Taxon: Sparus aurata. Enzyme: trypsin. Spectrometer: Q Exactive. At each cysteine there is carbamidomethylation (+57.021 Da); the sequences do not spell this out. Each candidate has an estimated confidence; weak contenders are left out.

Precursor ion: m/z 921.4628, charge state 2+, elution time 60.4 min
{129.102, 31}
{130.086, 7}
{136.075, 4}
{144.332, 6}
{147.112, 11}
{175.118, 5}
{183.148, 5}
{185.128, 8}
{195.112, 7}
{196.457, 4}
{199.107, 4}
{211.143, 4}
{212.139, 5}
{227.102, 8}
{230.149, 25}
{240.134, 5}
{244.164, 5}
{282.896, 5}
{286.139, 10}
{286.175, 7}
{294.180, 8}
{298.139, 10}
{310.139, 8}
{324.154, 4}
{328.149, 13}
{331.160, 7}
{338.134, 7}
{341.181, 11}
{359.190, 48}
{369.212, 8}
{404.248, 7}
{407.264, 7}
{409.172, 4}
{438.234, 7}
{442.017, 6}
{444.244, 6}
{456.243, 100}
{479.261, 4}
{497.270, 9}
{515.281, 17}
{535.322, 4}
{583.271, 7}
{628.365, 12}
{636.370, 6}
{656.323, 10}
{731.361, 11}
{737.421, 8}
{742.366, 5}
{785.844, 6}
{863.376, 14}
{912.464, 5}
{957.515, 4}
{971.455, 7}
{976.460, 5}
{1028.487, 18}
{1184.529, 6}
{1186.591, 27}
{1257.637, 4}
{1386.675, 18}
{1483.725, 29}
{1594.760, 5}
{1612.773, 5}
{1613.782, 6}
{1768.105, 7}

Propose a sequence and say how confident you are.
TKEPEAPILYEDPPDK
Probability correct: 0.99

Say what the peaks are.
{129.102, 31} [y1-H2O]
{130.086, 7} [y1-NH3]
{136.075, 4} [Y immonium]
{144.332, 6} [?]
{147.112, 11} [y1]
{175.118, 5} [?]
{183.148, 5} [internal PI-CO]
{185.128, 8} [?]
{195.112, 7} [internal PP]
{196.457, 4} [?]
{199.107, 4} [internal EP-CO]
{211.143, 4} [internal PI]
{212.139, 5} [b2-H2O]
{227.102, 8} [internal EP]
{230.149, 25} [b2]
{240.134, 5} [?]
{244.164, 5} [?]
{282.896, 5} [?]
{286.139, 10} [?]
{286.175, 7} [?]
{294.180, 8} [?]
{298.139, 10} [internal PEA]
{310.139, 8} [internal DPP]
{324.154, 4} [?]
{328.149, 13} [?]
{331.160, 7} [?]
{338.134, 7} [?]
{341.181, 11} [b3-H2O]
{359.190, 48} [b3]
{369.212, 8} [?]
{404.248, 7} [?]
{407.264, 7} [?]
{409.172, 4} [?]
{438.234, 7} [b4-H2O]
{442.017, 6} [?]
{444.244, 6} [?]
{456.243, 100} [b4]
{479.261, 4} [?]
{497.270, 9} [?]
{515.281, 17} [?]
{535.322, 4} [?]
{583.271, 7} [?]
{628.365, 12} [?]
{636.370, 6} [?]
{656.323, 10} [b6]
{731.361, 11} [internal PILYED]
{737.421, 8} [?]
{742.366, 5} [b13^2]
{785.844, 6} [?]
{863.376, 14} [y7]
{912.464, 5} [?]
{957.515, 4} [?]
{971.455, 7} [?]
{976.460, 5} [y8]
{1028.487, 18} [?]
{1184.529, 6} [?]
{1186.591, 27} [y10]
{1257.637, 4} [y11]
{1386.675, 18} [b12]
{1483.725, 29} [b13]
{1594.760, 5} [y14-H2O]
{1612.773, 5} [y14]
{1613.782, 6} [y14 isotope]
{1768.105, 7} [?]

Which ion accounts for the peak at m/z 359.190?
m/z 359.190 corresponds to b3, i.e. the first 3 residues (TKE), charge 1+.